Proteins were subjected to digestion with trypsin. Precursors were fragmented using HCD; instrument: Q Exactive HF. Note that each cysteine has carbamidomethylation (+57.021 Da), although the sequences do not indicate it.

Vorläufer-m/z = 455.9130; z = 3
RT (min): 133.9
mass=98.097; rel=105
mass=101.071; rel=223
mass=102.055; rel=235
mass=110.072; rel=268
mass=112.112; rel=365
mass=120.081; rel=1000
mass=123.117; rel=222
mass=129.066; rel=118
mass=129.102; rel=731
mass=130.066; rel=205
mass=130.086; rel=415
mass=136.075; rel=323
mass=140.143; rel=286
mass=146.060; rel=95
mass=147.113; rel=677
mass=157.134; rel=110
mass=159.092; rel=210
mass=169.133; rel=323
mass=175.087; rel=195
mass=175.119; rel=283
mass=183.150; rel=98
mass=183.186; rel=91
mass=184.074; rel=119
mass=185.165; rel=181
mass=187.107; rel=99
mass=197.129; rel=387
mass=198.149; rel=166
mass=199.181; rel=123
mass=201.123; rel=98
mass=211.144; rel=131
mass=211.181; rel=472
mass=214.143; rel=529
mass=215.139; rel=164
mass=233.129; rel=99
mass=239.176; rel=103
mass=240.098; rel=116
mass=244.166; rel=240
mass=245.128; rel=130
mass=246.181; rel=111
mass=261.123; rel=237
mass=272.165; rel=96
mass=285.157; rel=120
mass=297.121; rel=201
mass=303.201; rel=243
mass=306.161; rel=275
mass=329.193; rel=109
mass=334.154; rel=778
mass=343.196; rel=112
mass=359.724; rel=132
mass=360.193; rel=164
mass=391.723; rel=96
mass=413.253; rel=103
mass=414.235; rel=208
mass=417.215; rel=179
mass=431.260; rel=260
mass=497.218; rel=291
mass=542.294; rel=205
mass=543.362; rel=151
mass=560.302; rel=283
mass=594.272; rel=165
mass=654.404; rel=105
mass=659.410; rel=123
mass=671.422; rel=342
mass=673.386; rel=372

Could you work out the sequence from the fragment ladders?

Neutral mass 1364.717 Da (precursor m/z 455.9130, 3+).

y ladder, read from the C-terminal end, beginning with water plus a proton (19.018):
y1 147.113: +128.095 = K
y2 246.181: +99.068 = V
y3 303.201: +57.020 = G
y4 431.260: +128.059 = Q
y5 560.302: +129.042 = E
y6 673.386: +113.084 = L/I
Spacing between the final y ion and MH+: 692.34 = a gap of unknown composition

b-ion ladder, read starting at the N-terminus, from a single proton (1.007):
b2 334.154: +333.147 = possibly F + W
b3 497.218: +163.064 = Y
b4 594.272: +97.054 = P

Between the cleavages of b 594.272 and y 673.386, by the precursor mass: 99.07 = V

Putting the steps together: <333.147>YPVLEQGVK. This is not a full sequence. Any L could be I.

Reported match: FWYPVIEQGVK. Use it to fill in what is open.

333.147: FW, 333.148 by calculation
Whole peptide: calculated 1364.713 Da, measured 1364.717.

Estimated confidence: 99%
Annotated peaks: [(101.071, "imm Q"), (102.055, "imm E"), (120.081, "imm F"), (129.102, "y1-H2O"), (130.086, "y1-NH3"), (136.075, "imm Y"), (147.113, "y1"), (159.092, "imm W"), (246.181, "y2"), (285.157, "internal-QGV"), (303.201, "y3"), (306.161, "a2"), (334.154, "b2"), (360.193, "internal-YPV"), (413.253, "y4-H2O"), (414.235, "y4-NH3"), (431.260, "y4"), (497.218, "b3"), (542.294, "y5-H2O"), (560.302, "y5"), (594.272, "b4"), (673.386, "y6")]